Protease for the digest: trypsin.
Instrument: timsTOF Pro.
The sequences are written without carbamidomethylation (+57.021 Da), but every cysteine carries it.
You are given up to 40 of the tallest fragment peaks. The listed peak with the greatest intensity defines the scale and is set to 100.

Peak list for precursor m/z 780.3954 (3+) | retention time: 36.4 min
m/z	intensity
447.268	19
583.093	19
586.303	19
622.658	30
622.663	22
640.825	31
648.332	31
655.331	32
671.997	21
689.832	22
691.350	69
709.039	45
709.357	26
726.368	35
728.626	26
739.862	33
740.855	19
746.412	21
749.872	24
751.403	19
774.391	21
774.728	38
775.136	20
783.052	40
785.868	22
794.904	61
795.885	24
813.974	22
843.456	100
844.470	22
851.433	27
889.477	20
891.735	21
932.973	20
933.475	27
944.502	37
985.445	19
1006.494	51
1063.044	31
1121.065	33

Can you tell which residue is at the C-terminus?
R, arginine.

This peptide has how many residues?
Length: 20 residues.

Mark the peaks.
746.412 → y6
843.456 → y7 +P
944.502 → y8 +T
726.368 → y13++
794.904 → y14++ +H
851.433 → y15++ +L
932.973 → y16++ +Y
1006.494 → y17++ +F
1063.044 → y18++ +L
751.403 → b6
586.303 → b10++
739.862 → b13-H2O++
774.391 → precursor-H2O+++
774.728 → precursor-NH3+++
933.475 → y16++ iso1

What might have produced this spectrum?
VDLFYLHAPDHSTPVEETLR (0.99)

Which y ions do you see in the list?
y6, y7, y8, y13, y14, y15, y16, y17 and y18.

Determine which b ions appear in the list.
b6 and b10.